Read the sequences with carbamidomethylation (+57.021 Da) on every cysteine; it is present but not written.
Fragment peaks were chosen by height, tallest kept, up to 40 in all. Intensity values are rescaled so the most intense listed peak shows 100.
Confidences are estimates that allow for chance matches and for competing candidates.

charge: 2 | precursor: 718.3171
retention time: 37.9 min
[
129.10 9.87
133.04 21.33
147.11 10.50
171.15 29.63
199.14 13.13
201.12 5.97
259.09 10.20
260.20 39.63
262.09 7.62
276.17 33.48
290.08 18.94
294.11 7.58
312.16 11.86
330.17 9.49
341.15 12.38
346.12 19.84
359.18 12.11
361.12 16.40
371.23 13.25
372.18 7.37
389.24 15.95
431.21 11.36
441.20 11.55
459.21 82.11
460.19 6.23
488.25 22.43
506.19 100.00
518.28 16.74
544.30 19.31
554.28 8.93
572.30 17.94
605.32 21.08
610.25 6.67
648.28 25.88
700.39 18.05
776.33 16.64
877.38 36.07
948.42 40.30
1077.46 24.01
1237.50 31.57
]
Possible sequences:
#1 VVCEATQCPDTR, confident
Modifications: only the fixed ones; Mass error: -2.4 ppm; Bonds covered: 8 of 11; Measured neutral mass: 1434.620 Da
Peak assignments: 276.17 y2, 488.25 y4, 648.28 y5, 776.33 y6, 877.38 y7, 948.42 y8, 1077.46 y9, 1237.50 y10, 199.14 b2, 359.18 b3, 610.25 y10-H2O++, 171.15 a2, 361.12 internal CEA, 460.19 internal VCEA, 133.04 imm. C(cam)

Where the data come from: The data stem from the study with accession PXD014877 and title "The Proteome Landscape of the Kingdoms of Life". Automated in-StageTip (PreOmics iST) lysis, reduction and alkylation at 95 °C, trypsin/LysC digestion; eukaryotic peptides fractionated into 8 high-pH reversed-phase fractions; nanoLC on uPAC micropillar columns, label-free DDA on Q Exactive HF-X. Conditions of this sample: organism: Gallus gallus; fraction: high-pH fraction 7. Peptides were produced with trypsin as the protease. Tandem mass spectra were obtained by HCD.